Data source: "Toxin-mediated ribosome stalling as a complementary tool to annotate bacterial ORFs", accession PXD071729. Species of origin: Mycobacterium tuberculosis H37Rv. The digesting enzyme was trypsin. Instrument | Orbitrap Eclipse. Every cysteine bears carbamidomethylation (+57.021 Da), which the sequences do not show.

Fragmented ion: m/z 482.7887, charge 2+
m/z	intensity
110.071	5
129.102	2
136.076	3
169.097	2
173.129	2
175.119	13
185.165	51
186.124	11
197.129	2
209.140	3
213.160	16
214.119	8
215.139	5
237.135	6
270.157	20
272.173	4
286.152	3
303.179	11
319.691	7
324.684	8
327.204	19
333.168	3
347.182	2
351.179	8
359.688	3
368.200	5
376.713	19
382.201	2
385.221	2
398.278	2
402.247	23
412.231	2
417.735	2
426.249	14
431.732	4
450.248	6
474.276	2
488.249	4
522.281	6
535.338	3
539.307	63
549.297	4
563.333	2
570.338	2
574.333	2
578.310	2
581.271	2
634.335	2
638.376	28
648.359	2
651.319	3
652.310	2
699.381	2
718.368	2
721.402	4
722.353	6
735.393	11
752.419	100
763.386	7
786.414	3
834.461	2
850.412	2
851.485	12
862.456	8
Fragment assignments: 175.119 y1 +R | 303.179 y2 +Q | 402.247 y3 +V | 539.307 y4 +H | 270.157 y4^2 | 638.376 y5 +V | 319.691 y5^2 | 752.419 y6 +N | 376.713 y6^2 | 851.485 y7 +V | 426.249 y7^2 | 213.160 b2 +LV | 327.204 b3 +N | 563.333 b5 +VH | 286.152 y2-17 | 385.221 y3-17 | 522.281 y4-17 | 735.393 y6-17 | 368.200 y6-17^2 | 834.461 y7-17 | 417.735 y7-17^2 | 185.165 a2 | 535.338 a5 | 474.276 precursor-17^2 | 186.124 internal-VN-28 | 209.140 internal-VH-28 | 214.119 internal-VN | 237.135 internal-VH | 351.179 internal-NVH | 450.248 internal-VNVH | 110.071 imm H
Peptide: LVNVHVQR, 99%
PTMs: none
Molecular formula: C42H73N15O11
Calculated monoisotopic mass: 963.5614 Da
Mass error: +1.5 ppm
Backbone bonds with an ion: 7 of 7
Precursor neutral mass: 963.563 Da